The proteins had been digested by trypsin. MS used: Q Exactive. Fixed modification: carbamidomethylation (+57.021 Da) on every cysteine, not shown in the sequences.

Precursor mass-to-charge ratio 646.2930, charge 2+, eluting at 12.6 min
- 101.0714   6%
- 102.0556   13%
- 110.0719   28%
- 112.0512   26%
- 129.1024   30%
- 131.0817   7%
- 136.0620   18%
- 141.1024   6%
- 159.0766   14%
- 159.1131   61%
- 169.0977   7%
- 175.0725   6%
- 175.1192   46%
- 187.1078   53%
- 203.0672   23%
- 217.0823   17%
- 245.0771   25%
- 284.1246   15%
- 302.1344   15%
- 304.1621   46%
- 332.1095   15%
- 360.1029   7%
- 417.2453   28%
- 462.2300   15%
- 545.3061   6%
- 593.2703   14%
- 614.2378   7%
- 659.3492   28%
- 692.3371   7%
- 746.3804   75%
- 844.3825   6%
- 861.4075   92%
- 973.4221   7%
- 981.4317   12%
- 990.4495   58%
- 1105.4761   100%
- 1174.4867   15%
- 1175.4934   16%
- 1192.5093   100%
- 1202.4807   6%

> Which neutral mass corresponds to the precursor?
The expression (m/z − 1.00728) × 2 evaluates to 1290.571 Da.

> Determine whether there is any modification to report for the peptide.
No.

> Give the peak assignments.
y1 175.1192; y2 304.1621; y3 417.2453; y4 545.3061; y5 659.3492; y6 746.3804; y7 861.4075; y8 990.4495; y9 1105.4761; y10 1192.5093; b2 187.1078; b3 302.1344; y7-17 844.3825; y8-17 973.4221; y10-17 1175.4934; b2-18 169.0977; b3-18 284.1246; a2 159.1131; internal SD-28 175.0725; internal SD 203.0672; internal DE-28 217.0823; internal DE 245.0771; internal SDE 332.1095; internal DED 360.1029; imm(Q) 101.0714; imm(E) 102.0556

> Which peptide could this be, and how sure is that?
VSDEDSNQIER [almost certain]

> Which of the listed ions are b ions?
b2 and b3.

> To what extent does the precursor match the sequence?
theoretical_mz=646.2917; error=+2.1 ppm.

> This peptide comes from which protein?
Dihydroxy-acid dehydratase (ilvD, Q7MYJ5), residues 176 to 186.

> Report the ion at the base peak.
m/z 1192.5093 is due to y10, that is, the last 10 residues (SDEDSNQIER), charge 1+.